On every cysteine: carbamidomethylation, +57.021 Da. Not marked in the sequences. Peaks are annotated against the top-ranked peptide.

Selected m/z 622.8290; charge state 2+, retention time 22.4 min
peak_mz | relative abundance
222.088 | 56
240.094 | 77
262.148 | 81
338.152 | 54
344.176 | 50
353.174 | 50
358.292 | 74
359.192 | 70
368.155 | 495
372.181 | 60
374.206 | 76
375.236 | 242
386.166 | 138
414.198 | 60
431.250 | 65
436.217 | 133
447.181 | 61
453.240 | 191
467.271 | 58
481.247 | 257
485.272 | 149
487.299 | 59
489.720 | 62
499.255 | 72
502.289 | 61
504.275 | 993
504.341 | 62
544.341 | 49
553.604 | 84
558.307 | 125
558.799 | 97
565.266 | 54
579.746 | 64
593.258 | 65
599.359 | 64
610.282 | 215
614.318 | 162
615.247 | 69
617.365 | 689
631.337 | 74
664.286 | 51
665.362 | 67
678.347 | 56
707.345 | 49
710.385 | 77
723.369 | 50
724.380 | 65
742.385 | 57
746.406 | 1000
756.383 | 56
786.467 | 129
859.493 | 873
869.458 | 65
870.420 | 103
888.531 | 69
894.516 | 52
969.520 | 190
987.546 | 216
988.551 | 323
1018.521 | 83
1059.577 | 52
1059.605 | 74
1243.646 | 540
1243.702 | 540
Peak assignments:
262.148  y2 +SR
375.236  y3 +L
504.275  y4 +E
617.365  y5 +I
746.406  y6 +E
859.493  y7 +L
987.546  y8 +Q
558.307  y9++ +Q
386.166  b3 +EQQ
499.255  b4 +L
870.420  b7 +EIE
599.359  y5-H2O
969.520  y8-H2O
485.272  y8-H2O++
240.094  b2-H2O
368.155  b3-H2O
481.247  b4-H2O
610.282  b5-H2O
723.369  b6-H2O
614.318  p-NH3++
Match: EQQLEIELSR (99%)
Modifications: none; Calculated mass: 1243.6408 Da; Mass error: +2.1 ppm; Bond coverage: 8 of 9; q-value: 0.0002; Source protein: Eukaryotic translation initiation factor 3 subunit A (LOC107800825, A0A1S4ASL9)

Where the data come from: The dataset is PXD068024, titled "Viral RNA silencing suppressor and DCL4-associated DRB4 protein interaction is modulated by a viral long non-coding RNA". Organism(s): Nicotiana benthamiana. Sample details: material: leaf; treatment: TurboID-EYFP-p14 (bait); extract: streptavidin enrichment of biotinylated proteins; dose: 200 µM biotin; time: 40 h post-infiltration plus 6 h biotin; method: timsTOF Pro 2, DDA. Digest: trypsin.